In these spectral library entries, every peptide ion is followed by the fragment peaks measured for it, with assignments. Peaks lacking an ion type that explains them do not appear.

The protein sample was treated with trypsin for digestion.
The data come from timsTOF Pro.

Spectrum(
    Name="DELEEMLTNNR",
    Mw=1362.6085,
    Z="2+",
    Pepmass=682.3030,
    ms2=[(245.07,35,"b2"),(358.16,34,"b3"),(403.21,21,"y3"),(504.25,63,"y4"),(616.24,32,"b5"),(617.33,65,"y5"),(748.37,86,"y6"),(877.41,100,"y7"),(1006.45,77,"y8")]
)
Est. probability: 0.99